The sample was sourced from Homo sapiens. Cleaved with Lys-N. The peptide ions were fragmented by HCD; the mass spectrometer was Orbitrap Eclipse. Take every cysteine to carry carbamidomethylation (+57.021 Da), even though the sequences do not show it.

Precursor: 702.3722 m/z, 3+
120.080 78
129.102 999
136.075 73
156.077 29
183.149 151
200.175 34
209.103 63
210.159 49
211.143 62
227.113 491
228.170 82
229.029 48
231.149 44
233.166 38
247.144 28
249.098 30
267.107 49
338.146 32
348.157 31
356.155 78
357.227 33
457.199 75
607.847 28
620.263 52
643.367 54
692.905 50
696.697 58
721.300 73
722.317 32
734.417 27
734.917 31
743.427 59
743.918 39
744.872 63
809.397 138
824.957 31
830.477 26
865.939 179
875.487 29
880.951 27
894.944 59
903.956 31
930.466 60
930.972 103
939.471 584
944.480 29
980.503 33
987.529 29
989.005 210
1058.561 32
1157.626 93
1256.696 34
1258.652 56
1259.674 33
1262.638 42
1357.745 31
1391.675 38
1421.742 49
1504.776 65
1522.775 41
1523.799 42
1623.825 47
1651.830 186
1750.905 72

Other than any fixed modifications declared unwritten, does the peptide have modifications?
No, nothing to report.

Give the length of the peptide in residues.
It contains 18 residues.

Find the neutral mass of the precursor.
Applying (m/z − 1.00728) × 3 yields 2104.095 Da.

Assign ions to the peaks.
120.080 is imm(F) | 136.075 is imm(Y) | 200.175 is a2 | 209.103 is y2-H2O | 210.159 is b2-H2O | 211.143 is b2-NH3 | 227.113 is y2 | 228.170 is b2 | 247.144 is internal VF | 249.098 is internal EH-H2O | 267.107 is internal EH | 338.146 is y3-H2O | 356.155 is y3 | 357.227 is b3-H2O | 457.199 is y4 | 607.847 is b10++ | 620.263 is y5 | 643.367 is b11++ | 692.905 is b12++ | 696.697 is parent-NH3+++ | 734.417 is b13-H2O++ | 734.917 is b13-NH3++ | 743.427 is b13++ | 744.872 is y13++ | 809.397 is y14++ | 824.957 is b14++ | 830.477 is b7 | 865.939 is y15++ | 875.487 is b15++ | 930.466 is y16-H2O++ | 930.972 is y16-H2O++ isotope | 939.471 is y16++ | 980.503 is y17-NH3++ | 989.005 is y17++

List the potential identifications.
KVFLENVIRDAVTYTEHA 99%

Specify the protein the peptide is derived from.
Histone H4 (H4C1, P62805), residues 60 to 77.

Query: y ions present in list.
y2, y3, y4, y5, y13, y14, y15, y16 and y17.

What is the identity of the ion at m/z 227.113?
m/z 227.113 is identified as y2, representing the last 2 residues (HA), charge 1+.